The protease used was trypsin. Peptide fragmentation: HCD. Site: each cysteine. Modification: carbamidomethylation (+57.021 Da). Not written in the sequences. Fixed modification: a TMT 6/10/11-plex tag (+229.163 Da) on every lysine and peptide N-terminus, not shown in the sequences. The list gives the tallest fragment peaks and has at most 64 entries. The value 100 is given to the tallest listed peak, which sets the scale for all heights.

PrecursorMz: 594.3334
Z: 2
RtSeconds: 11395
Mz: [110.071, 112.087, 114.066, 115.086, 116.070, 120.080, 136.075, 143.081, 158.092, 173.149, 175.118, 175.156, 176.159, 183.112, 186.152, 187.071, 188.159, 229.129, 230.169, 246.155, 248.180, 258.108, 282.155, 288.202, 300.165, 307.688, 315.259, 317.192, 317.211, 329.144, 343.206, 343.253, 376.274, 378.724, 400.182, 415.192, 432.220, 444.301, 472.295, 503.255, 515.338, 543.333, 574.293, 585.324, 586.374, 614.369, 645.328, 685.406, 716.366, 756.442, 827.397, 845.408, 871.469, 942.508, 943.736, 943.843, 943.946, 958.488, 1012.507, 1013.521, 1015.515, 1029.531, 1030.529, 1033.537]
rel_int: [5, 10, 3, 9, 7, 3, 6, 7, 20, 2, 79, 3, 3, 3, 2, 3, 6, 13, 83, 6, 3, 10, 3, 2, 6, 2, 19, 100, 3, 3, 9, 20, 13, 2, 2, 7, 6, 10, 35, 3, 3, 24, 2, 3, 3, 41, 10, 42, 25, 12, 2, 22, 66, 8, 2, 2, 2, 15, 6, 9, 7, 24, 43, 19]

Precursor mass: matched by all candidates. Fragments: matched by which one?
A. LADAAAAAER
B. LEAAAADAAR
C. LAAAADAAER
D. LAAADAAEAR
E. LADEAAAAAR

Final answer: B, LEAAAADAAR.

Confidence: high
Assignments:
* 112.087 = imm. R-NH3
* 115.086 = internal AA-CO
* 143.081 = internal AA
* 158.092 = y1-NH3
* 175.118 = y1
* 187.071 = internal AD
* 229.129 = y2-NH3
* 230.169 = cleaved tag
* 246.155 = y2
* 258.108 = internal AAD
* 300.165 = y3-NH3
* 315.259 = a1
* 317.192 = y3
* 329.144 = internal AAAD
* 343.253 = b1
* 415.192 = y4-NH3
* 432.220 = y4
* 444.301 = a2
* 472.295 = b2
* 503.255 = y5
* 515.338 = a3
* 543.333 = b3
* 574.293 = y6
* 585.324 = parent-H2O++
* 586.374 = a4
* 614.369 = b4
* 645.328 = y7
* 685.406 = b5
* 716.366 = y8
* 756.442 = b6
* 827.397 = y9-H2O
* 845.408 = y9
* 871.469 = b7
* 942.508 = b8